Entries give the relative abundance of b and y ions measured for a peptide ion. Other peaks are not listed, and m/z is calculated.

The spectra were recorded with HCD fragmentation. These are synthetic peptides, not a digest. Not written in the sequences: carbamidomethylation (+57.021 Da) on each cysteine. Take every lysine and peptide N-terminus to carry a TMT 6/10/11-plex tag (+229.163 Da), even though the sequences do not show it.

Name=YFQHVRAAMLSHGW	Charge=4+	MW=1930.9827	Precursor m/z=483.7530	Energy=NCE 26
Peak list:
	205.097  57 = y1
	262.119  100 = y2
	393.234  29 = b1
	401.559  43 = b8³⁺
	403.213  29 = b4²⁺
	422.217  43 = y11³⁺
	445.239  29 = b9³⁺
	486.210  29 = y4
	511.945  14 = b11³⁺
	514.758  14 = y9²⁺
	540.302  43 = b2
	557.631  57 = b12³⁺
	564.293  57 = y10²⁺
	576.638  100 = b13³⁺
	599.294  14 = y5
	601.835  29 = b8²⁺
	632.822  71 = y11²⁺
	667.355  43 = b9²⁺
	668.361  43 = b3
	723.898  29 = b10²⁺
	767.414  100 = b11²⁺
$$$$

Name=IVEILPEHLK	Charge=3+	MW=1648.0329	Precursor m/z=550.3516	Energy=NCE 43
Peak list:
	313.713  30 = y3²⁺
	343.254  23 = b1
	376.276  60 = y1
	378.234  2 = y4²⁺
	426.761  6 = y5²⁺
	442.323  22 = b2
	489.360  56 = y2
	571.365  100 = b3
	626.419  15 = y3
	684.449  38 = b4
	755.461  4 = y4
	797.533  13 = b5
	852.514  10 = y5
	1023.629  3 = b7
$$$$

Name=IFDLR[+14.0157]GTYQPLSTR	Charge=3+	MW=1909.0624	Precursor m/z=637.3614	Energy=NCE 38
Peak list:
	175.119  10 = y1
	343.254  9 = b1
	363.199  2 = y3
	444.779  2 = b5²⁺
	490.323  4 = b2
	523.813  2 = b7²⁺
	573.336  13 = y5
	605.350  62 = b3
	653.367  100 = y11²⁺
	669.374  13 = b9²⁺
	701.394  4 = y6
	718.434  4 = b4
	774.443  3 = b11²⁺
	784.415  4 = y13²⁺
	817.959  2 = b12²⁺
	864.457  3 = y7
	868.483  4 = b13²⁺
	965.505  2 = y8
	1022.527  8 = y9
$$$$

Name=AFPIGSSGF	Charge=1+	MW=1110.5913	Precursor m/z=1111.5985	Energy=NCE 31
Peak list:
	301.207  48 = b1
	310.140  2 = y3
	448.276  100 = b2
	454.193  4 = y5
	545.328  15 = b3
	567.277  2 = y6
	658.413  33 = b4
	664.330  39 = y7
	715.434  19 = b5
	802.466  18 = b6
	811.398  19 = y8
	889.498  11 = b7
	946.520  8 = b8
$$$$

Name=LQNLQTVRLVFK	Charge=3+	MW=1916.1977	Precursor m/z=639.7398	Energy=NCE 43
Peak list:
	343.254  70 = b1
	376.276  86 = y1
	446.303  5 = y5²⁺
	471.313  62 = b2
	495.837  8 = y6²⁺
	523.344  100 = y2
	546.361  7 = y7²⁺
	585.356  96 = b3
	591.861  25 = b8²⁺
	610.390  7 = y8²⁺
	622.413  52 = y3
	648.404  7 = b9²⁺
	666.932  7 = y9²⁺
	697.938  9 = b10²⁺
	698.440  52 = b4
	723.953  15 = y10²⁺
	735.497  42 = y4
	771.472  5 = b11²⁺
	787.983  28 = y11²⁺
	826.498  34 = b5
	891.598  3 = y5
	927.546  16 = b6
	990.666  2 = y6
	1026.615  8 = b7
	1091.714  3 = y7
	1219.772  3 = y8
$$$$

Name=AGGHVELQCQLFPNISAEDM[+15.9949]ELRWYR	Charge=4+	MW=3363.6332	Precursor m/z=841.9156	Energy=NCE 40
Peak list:
	120.081  9 = immonium F
	175.119  18 = y1
	276.658  75 = b4²⁺
	301.207  3 = b1
	326.192  32 = b5²⁺
	338.182  4 = y2
	358.229  3 = b2
	390.714  100 = b6²⁺
	397.227  4 = y5²⁺
	415.250  30 = b3
	447.256  30 = b7²⁺
	511.285  25 = b8²⁺
	535.266  4 = y7²⁺
	552.309  76 = b4
	591.300  11 = b9²⁺
	592.779  1 = y8²⁺
	651.378  22 = b5
	655.330  8 = b10²⁺
	680.363  1 = y4
	711.872  2 = b11²⁺
	736.335  3 = y11²⁺
	780.420  35 = b6
	792.877  1 = y12²⁺
	793.447  5 = y5
	849.899  2 = y13²⁺
	893.504  15 = b7
	898.425  6 = y14²⁺
	922.489  2 = y6
	971.959  2 = y15²⁺
	1021.563  9 = b8
	1028.501  1 = y16²⁺
	1069.525  2 = y7
	1181.594  2 = b9
	1309.652  2 = b10
$$$$

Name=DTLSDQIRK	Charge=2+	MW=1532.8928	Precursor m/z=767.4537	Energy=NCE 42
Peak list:
	345.197  100 = b1
	376.276  93 = y1
	387.263  41 = y4²⁺
	444.777  4 = y5²⁺
	446.245  48 = b2
	488.293  3 = y6²⁺
	532.377  9 = y2
	544.835  2 = y7²⁺
	559.329  23 = b3
	579.819  9 = b8²⁺
	595.359  35 = y8²⁺
	645.461  6 = y3
	646.361  12 = b4
	761.388  65 = b5
	773.519  62 = y4
	888.546  5 = y5
	889.446  22 = b6
	975.578  12 = y6
	1002.531  9 = b7
	1088.662  7 = y7
	1158.632  4 = b8
	1189.710  26 = y8
$$$$